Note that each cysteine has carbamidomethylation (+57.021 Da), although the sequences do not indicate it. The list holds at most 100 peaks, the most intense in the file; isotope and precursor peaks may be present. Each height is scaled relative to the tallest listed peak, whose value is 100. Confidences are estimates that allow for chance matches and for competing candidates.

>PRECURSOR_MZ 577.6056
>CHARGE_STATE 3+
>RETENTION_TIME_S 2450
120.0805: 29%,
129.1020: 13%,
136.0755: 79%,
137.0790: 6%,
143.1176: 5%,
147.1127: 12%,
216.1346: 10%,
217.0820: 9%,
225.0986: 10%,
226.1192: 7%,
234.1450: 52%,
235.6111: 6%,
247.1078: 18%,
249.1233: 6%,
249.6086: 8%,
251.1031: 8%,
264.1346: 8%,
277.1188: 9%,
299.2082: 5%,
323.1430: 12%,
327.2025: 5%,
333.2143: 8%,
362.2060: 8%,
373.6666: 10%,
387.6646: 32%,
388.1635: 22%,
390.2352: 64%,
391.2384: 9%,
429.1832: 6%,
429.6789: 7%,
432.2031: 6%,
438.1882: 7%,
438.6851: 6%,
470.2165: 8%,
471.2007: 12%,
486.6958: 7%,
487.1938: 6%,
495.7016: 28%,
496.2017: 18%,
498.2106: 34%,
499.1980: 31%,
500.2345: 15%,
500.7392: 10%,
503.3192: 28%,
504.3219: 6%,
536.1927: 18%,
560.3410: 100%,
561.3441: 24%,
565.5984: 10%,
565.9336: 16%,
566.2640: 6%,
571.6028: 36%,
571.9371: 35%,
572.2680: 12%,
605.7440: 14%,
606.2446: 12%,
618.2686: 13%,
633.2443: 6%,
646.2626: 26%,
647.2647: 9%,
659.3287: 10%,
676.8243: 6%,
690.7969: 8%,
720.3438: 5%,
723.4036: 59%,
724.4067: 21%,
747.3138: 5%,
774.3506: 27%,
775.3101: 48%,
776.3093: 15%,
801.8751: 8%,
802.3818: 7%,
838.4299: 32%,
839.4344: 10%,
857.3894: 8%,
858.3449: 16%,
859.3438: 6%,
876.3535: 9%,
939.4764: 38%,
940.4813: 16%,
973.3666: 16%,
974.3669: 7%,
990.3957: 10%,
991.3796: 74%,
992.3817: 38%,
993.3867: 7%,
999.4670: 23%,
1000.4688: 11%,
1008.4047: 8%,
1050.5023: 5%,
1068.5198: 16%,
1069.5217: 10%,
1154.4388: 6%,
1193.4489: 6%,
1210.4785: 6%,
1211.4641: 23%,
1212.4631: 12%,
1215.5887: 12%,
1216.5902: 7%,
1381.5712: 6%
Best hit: QYSHFETDYGLGVSK - 99%
Molecular formula: C78H111N19O26
Theoretical neutral mass: 1729.7948 Da
Mass error: +0.1 ppm
Cleavages seen: 14 of 14
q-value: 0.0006
Precursor neutral mass: 1729.795 Da
Residues the ladder does not order: none
Peaks accounted for:
m/z 560.3410: y6
m/z 136.0755: immonium Y
m/z 991.3796: b8-NH3
m/z 390.2352: y4
m/z 723.4036: y7
m/z 234.1450: y2
m/z 775.3101: b6-NH3
m/z 992.3817: b8-NH3 M+1
m/z 939.4764: y9
m/z 571.6028: parent-H2O³⁺
m/z 571.9371: parent-H2O³⁺ M+1
m/z 498.2106: b4-H2O
m/z 387.6646: b6-H2O²⁺
m/z 838.4299: y8
m/z 499.1980: b4-NH3
m/z 120.0805: immonium F
m/z 503.3192: y5
m/z 495.7016: b8-H2O²⁺
m/z 646.2626: b5-NH3
m/z 561.3441: y6 M+1
m/z 1211.4641: b10-NH3
m/z 388.1635: internal YSH
m/z 724.4067: y7 M+1
m/z 496.2017: b8-H2O²⁺ M+1
m/z 940.4813: y9 M+1
m/z 1068.5198: y10
m/z 776.3093: b6-NH3 M+1
m/z 605.7440: b10-H2O²⁺
m/z 129.1020: y1-H2O
m/z 323.1430: b5-H2O²⁺
m/z 1212.4631: b10-NH3 M+1
m/z 572.2680: parent-H2O³⁺ M+2
m/z 147.1127: y1
m/z 1215.5887: y11
m/z 606.2446: b10-H2O²⁺ M+1
m/z 839.4344: y8 M+1
m/z 216.1346: y2-H2O
m/z 225.0986: internal SH
m/z 990.3957: b8-H2O
m/z 1069.5217: y10 M+1
m/z 391.2384: y4 M+1
m/z 217.0820: internal TD
m/z 277.1188: internal FE
m/z 647.2647: b5-NH3 M+1
m/z 876.3535: b7-NH3
m/z 690.7969: b12-H2O²⁺
m/z 333.2143: y3
m/z 362.2060: y7²⁺
m/z 251.1031: internal YS
m/z 264.1346: a2
m/z 1008.4047: b8
m/z 801.8751: y14²⁺
m/z 249.6086: b4-H2O²⁺
m/z 1216.5902: y11 M+1
m/z 993.3867: b8-NH3 M+2
m/z 438.1882: b7-H2O²⁺
m/z 802.3818: y14²⁺ M+1
m/z 504.3219: y5 M+1
m/z 137.0790: immonium Y M+1
m/z 676.8243: y12²⁺
m/z 1210.4785: b10-H2O
m/z 1381.5712: b12-NH3
m/z 1154.4388: b9-NH3
m/z 249.1233: internal FE-CO
m/z 720.3438: y13²⁺
m/z 327.2025: internal GLGV
m/z 1050.5023: y10-H2O

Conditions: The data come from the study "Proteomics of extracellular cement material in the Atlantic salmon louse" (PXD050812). Origin (species): Lepeophtheirus salmonis. Experimental condition: material: cement (egg string material); time: adult female; extract: SDS-PAGE gel band at 100 kDa. Enzyme used for proteolysis: trypsin. Instrument and fragmentation method: Orbitrap Eclipse, HCD.